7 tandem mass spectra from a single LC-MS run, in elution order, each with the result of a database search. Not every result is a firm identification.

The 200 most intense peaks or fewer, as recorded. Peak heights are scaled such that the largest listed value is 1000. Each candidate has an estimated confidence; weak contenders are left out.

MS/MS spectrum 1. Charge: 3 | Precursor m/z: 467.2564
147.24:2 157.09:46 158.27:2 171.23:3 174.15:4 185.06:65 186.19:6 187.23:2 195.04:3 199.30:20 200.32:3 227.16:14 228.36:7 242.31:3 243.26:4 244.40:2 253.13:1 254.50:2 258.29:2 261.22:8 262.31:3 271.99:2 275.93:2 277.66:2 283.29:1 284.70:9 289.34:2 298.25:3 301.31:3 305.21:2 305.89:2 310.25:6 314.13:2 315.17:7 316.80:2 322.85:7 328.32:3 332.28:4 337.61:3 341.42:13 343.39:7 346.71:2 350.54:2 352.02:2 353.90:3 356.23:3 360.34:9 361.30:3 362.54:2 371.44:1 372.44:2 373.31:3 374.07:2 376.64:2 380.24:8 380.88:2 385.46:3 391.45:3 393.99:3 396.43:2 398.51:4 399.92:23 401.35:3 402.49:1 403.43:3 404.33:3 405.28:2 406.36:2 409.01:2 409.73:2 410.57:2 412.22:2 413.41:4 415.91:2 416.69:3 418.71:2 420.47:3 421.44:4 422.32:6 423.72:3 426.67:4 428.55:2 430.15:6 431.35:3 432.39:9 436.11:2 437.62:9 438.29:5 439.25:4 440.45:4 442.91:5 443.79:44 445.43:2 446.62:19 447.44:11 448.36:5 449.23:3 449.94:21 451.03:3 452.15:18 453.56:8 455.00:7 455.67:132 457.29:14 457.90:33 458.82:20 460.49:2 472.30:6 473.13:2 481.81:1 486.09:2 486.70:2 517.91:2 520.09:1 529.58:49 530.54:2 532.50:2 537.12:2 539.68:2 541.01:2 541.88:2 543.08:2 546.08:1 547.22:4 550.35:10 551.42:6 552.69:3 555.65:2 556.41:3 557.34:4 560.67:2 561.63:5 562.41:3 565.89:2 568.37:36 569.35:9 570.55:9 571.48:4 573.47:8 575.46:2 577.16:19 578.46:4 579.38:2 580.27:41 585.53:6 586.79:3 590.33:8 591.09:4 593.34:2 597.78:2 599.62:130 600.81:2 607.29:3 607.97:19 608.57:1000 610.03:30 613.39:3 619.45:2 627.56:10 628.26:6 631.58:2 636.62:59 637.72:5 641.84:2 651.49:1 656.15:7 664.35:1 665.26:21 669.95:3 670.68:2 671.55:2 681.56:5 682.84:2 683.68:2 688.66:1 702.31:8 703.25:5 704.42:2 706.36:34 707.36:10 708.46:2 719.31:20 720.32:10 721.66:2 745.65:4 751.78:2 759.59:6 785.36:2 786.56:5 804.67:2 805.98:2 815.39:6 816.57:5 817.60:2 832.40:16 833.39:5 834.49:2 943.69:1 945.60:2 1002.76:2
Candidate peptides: {"ALGTNPTNAEVK[Carbamidomethyl]K": 0.40, "ALGTNPTNAE[Carbamidomethyl]VKK": 0.30, "other": 0.30}
Assignments (first sequence): y9(2+) (529.58), y10(2+) (580.27), y11(2+) (608.57), y12(2+) (665.26), y12(3+) (443.79), b2 (185.06), y11-18(2+) (599.62), a2 (157.09)

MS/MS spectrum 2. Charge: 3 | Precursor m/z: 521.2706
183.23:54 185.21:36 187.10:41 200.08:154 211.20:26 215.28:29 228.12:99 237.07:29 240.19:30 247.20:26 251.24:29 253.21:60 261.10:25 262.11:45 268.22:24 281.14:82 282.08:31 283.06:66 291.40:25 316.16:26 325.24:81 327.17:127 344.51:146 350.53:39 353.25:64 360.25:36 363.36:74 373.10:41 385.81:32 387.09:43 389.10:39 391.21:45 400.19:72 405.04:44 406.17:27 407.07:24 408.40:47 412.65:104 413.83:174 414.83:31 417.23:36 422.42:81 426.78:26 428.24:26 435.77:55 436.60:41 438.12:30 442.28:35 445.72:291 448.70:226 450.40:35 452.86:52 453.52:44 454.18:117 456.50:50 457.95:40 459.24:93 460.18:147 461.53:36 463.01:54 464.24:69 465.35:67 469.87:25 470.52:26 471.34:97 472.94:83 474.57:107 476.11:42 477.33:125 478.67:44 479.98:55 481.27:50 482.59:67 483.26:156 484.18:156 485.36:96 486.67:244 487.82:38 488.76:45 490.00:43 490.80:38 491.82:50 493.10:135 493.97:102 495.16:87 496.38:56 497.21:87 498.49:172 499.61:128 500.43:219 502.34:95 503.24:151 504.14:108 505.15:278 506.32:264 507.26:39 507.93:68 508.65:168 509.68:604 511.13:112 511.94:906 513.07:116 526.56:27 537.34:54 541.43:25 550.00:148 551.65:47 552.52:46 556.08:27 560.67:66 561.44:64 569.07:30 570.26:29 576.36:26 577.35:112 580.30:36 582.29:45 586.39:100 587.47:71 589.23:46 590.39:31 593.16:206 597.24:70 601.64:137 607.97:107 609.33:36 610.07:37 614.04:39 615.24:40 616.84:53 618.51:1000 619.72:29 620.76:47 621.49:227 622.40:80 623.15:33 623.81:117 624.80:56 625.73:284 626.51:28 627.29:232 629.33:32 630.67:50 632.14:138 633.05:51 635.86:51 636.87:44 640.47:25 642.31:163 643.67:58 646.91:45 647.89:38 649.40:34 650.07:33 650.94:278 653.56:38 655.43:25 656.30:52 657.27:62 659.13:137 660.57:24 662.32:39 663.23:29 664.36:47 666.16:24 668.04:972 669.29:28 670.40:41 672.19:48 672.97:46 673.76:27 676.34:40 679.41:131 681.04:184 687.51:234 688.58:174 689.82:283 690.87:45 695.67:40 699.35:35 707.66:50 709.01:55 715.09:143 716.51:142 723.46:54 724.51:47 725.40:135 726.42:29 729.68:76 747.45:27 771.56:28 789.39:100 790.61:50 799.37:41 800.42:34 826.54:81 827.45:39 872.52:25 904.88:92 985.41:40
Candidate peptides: {"NLVHIITH[Carbamidomethyl]GEEKD": 0.30, "NLVH[Carbamidomethyl]IITHGEEKD": 0.05, "other": 0.65}
Assignments (first sequence): y2 (262.11), y3 (391.21), y9(2+) (550.00), y10(2+) (618.51), y11(2+) (668.04), b2 (228.12), b3 (327.17), b4 (464.24), b10(2+) (586.39), b11(2+) (650.94), b12(2+) (715.09), y4-17 (503.24), a2 (200.08), b5 or y5 (577.35)

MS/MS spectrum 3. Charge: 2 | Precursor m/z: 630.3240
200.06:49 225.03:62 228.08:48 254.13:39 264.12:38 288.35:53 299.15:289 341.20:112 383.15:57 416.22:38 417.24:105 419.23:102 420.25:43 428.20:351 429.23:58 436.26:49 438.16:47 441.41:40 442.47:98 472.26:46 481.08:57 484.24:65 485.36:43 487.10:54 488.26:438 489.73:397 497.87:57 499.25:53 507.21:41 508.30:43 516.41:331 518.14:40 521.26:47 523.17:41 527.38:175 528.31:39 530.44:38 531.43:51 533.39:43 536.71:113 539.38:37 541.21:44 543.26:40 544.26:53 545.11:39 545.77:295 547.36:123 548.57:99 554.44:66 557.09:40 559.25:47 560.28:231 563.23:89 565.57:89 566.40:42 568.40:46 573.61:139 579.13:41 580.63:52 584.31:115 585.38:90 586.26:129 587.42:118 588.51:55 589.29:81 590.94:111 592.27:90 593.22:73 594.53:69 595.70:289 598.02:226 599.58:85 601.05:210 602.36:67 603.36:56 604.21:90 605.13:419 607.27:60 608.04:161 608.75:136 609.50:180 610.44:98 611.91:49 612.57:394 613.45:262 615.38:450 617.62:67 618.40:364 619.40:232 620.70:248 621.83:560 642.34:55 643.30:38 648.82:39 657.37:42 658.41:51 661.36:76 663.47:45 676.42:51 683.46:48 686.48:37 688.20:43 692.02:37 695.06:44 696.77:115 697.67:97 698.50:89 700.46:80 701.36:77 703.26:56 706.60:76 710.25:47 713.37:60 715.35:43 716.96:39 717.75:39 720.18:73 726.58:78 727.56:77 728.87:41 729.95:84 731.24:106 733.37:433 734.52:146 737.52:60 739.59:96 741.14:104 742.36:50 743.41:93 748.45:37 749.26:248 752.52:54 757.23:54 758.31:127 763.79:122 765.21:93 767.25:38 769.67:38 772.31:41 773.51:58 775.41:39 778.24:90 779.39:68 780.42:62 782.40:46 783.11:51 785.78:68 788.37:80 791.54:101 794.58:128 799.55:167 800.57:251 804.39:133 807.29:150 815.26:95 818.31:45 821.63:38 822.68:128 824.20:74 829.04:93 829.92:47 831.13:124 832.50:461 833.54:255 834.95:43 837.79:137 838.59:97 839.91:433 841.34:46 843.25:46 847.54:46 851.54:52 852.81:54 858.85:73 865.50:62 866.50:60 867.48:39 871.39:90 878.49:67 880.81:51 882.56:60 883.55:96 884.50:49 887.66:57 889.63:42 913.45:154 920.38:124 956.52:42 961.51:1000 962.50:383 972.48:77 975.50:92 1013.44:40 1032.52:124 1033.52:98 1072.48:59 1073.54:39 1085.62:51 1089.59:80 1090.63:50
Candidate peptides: {"[Carbamidomethyl]-IQEVDAQMLR": 0.65, "other": 0.35}
Assignments: y3 (419.23), y4 (547.36), y5 (618.40), y6 (733.37), y7 (832.50), y8 (961.51), y9 (1089.59), b2 (299.15), b3 (428.20), b4 (527.38), b5 (642.34), b6 (713.37), b7 (841.34), b8 (972.48), b9 (1085.62), y6-18 (715.35), b3+i (429.23), b4+i (528.31), y6+i (734.52), y7+i (833.54), y8+i (962.50), y9+i (1090.63)

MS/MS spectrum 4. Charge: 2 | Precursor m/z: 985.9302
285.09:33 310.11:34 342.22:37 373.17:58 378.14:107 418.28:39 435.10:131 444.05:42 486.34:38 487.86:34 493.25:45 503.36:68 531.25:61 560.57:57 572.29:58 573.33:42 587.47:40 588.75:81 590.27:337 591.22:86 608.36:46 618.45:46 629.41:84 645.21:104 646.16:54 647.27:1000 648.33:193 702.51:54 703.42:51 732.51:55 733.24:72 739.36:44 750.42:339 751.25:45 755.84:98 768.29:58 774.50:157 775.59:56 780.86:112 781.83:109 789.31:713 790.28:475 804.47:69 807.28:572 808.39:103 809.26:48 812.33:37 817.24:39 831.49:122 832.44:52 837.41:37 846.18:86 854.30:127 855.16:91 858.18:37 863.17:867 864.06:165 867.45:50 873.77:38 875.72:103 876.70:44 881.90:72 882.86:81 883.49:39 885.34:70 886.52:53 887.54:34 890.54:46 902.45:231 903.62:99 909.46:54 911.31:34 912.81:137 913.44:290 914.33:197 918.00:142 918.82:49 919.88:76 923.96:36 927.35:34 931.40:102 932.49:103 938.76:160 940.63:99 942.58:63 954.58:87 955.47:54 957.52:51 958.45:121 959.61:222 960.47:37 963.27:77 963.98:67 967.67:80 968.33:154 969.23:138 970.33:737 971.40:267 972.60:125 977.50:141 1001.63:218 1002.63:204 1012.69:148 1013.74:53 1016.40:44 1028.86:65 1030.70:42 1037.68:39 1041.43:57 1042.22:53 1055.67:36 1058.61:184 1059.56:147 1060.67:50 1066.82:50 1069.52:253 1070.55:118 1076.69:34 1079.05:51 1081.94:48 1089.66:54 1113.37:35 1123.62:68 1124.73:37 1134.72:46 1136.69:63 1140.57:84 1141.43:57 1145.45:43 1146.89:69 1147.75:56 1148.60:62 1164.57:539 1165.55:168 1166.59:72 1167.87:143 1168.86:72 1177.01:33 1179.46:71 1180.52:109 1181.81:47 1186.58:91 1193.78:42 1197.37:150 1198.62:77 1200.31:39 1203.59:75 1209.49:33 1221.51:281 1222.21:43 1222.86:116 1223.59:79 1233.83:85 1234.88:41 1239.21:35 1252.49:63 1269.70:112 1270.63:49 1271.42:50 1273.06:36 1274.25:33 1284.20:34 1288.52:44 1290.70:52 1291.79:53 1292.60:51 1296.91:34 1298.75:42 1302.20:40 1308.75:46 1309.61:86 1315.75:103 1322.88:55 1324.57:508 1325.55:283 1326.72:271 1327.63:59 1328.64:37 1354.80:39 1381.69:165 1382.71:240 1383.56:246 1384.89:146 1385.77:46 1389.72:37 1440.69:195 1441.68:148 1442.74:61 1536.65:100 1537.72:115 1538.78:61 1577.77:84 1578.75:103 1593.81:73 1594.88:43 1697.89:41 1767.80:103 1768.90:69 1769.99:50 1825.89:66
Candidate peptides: not identified

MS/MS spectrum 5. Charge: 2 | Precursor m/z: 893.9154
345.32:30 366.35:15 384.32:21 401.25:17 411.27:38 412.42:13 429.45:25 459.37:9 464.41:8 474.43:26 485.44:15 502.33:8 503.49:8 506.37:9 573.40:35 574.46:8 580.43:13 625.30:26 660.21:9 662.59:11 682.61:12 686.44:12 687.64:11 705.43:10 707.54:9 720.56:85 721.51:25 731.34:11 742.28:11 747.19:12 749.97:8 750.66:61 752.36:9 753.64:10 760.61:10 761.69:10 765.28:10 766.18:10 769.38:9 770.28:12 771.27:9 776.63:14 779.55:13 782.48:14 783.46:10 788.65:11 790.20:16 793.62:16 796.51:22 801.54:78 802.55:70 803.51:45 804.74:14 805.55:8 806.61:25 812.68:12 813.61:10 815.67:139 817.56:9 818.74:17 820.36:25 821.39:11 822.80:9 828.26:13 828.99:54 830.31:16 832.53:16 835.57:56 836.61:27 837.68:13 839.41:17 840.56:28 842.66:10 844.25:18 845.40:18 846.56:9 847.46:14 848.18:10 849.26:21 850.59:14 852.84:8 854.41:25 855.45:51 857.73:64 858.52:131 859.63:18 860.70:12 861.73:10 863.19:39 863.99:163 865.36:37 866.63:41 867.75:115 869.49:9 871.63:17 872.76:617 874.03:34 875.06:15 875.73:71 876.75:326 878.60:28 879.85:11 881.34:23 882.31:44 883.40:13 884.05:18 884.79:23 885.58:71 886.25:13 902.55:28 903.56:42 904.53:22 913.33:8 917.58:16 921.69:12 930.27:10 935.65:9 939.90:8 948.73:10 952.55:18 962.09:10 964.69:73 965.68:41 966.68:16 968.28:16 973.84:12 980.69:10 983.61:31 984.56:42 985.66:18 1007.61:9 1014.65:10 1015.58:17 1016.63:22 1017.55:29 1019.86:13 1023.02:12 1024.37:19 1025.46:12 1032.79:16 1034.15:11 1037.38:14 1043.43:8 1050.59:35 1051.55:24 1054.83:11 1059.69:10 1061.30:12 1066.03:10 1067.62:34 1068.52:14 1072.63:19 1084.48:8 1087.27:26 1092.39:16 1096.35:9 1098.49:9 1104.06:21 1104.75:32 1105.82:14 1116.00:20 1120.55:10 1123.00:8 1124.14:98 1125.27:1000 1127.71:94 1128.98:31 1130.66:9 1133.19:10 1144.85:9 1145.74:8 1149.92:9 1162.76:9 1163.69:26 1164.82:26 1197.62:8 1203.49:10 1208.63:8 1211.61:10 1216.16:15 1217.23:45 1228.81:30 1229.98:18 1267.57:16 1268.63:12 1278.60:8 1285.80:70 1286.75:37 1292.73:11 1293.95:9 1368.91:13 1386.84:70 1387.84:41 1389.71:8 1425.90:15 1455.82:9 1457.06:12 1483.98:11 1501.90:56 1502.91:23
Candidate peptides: {"[Carbamyl]-NKDTGTYEDFVEGLR": 0.85, "other": 0.15}
Assignments: y3 (345.32), y5 (573.40), y6 (720.56), y7 (835.57), y8 (964.69), y9 (1127.71), y10 (1228.81), y11 (1285.80), y12 (1386.84), y13 (1501.90), y14(2+) (815.67), b9 (1067.62), b3-17 (384.32), b9-17 (1050.59), y5+i (574.46), y6+i (721.51), y7+i (836.61), y8+i (965.68), b9-17+i (1051.55), b9+i (1068.52), y10+i (1229.98), y11+i (1286.75), y12+i (1387.84), y13+i (1502.91)

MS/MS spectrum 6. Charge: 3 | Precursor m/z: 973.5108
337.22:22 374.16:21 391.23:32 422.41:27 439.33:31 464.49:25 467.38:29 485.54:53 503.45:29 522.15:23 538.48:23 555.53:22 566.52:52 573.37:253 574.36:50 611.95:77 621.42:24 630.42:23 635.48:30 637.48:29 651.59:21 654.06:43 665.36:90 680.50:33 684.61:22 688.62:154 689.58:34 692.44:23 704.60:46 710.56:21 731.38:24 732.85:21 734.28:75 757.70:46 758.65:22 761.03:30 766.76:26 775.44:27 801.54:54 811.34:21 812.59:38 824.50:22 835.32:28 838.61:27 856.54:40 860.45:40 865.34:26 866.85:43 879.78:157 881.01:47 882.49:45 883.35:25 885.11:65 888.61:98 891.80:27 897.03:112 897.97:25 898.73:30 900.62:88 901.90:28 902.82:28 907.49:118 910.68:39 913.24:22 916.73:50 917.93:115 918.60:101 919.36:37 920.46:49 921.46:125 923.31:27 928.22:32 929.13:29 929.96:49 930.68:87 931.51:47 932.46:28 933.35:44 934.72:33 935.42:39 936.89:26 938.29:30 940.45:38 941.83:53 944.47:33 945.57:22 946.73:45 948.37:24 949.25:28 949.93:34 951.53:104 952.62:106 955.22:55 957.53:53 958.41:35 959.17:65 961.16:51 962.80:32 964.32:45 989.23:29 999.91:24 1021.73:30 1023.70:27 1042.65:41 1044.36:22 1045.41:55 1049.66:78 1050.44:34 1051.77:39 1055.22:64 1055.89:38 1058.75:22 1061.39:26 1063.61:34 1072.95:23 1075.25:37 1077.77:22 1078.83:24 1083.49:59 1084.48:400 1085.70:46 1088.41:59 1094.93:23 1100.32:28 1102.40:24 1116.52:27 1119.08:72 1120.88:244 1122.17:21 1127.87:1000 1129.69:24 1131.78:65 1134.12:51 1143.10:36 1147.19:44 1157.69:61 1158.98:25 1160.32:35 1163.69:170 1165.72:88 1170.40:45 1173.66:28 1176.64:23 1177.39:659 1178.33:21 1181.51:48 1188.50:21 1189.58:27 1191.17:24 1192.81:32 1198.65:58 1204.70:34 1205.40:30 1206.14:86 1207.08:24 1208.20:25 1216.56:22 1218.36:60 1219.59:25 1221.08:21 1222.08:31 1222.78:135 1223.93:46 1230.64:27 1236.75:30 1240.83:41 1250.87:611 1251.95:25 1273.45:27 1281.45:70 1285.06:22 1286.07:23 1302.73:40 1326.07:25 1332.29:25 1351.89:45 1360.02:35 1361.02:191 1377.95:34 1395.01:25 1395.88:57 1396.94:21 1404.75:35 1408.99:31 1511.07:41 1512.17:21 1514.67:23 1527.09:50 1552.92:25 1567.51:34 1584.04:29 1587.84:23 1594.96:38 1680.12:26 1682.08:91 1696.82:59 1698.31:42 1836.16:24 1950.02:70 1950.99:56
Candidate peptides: {"VVGYFVSGC[Carbamidomethyl]DPTIMGIGPVPAINGALK[Carboxymethyl]K": 0.65, "VVGYFVSGC[Carbamidomethyl]DPTIMGIGPVPAINGALKK[Carboxymethyl]": 0.05, "other": 0.30}
Assignments (first sequence): y7 (801.54), y11 (1165.72), y12 (1222.78), y18(2+) (917.93), y22(2+) (1127.87), y23(2+) (1177.39), y24(2+) (1250.87), y25(3+) (888.61), y26(2+) (1361.02), y26(3+) (907.49), b6 (665.36), b10 (1084.48), b11 (1181.51), b16 (1696.82), y9-17 (952.62), b9-18 or y9-18 (951.53), y12+i (1223.93)

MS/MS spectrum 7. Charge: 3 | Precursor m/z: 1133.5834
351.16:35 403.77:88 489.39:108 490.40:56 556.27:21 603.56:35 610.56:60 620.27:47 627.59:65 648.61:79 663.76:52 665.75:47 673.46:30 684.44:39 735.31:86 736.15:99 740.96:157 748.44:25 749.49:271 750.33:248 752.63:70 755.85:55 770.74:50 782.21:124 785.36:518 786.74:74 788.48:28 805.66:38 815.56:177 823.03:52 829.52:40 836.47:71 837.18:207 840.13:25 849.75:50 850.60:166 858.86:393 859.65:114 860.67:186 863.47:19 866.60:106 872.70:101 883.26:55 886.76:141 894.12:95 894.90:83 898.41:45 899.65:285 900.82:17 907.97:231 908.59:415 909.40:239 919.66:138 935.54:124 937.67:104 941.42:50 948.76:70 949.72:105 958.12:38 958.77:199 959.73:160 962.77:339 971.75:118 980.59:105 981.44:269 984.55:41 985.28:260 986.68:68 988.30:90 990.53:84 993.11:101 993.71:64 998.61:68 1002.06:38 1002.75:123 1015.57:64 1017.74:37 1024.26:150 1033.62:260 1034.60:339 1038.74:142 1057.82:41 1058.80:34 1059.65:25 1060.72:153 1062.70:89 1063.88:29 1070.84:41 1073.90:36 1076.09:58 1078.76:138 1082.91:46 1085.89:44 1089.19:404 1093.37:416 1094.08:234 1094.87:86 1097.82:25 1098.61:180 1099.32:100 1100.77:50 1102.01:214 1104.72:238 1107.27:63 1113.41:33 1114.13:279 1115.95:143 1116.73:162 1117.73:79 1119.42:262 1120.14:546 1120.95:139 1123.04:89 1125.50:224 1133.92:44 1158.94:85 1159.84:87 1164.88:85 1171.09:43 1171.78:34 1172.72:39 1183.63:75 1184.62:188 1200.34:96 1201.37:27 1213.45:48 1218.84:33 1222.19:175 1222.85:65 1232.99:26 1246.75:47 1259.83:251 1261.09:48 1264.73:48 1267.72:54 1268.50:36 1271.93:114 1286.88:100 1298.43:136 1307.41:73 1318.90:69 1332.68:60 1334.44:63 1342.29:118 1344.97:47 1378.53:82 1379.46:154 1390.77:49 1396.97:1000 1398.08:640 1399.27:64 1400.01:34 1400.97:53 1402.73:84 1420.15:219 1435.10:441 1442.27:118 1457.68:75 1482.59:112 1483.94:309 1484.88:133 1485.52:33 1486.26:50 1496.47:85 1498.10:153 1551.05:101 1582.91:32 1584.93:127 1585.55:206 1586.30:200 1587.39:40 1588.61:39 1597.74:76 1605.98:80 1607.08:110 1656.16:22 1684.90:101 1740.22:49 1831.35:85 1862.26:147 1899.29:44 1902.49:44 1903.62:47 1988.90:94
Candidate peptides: {"[Carbamyl]-NFTGRNDANPETHAFVTSPEIVTALAIAGTLK": 0.35, "other": 0.65}
Assignments: y5 (489.39), y7 (673.46), y8 (786.74), y11 (1057.82), y14 (1396.97), y15 (1483.94), y16 (1584.93), y18 (1831.35), y21(2+) (1070.84), b8 (919.66), b9 (1033.62), b11 (1259.83), b13(2+) (749.49), b15(2+) (858.86), b18(2+) (1002.06), b21(2+) (1171.78), b23(2+) (1271.93), b24(2+) (1307.41), b9-18 (1015.57), b17-18(2+) (949.72), b24-18(2+) (1298.43), b28-18(2+) (1482.59), y10 or b17(2+) (958.77), y11+i (1058.80), y14+i (1398.08), y15+i (1484.88)

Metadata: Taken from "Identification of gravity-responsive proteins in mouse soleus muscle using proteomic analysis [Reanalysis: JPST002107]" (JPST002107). Taxon: Mus musculus. Conditions of this sample: strain: C57BL/6J; material: soleus muscle; treatment: hypergravity. The digesting enzyme was trypsin. The peptides were measured on LTQ Orbitrap Elite. Low-resolution MS/MS; allow 0.5 m/z on fragment masses.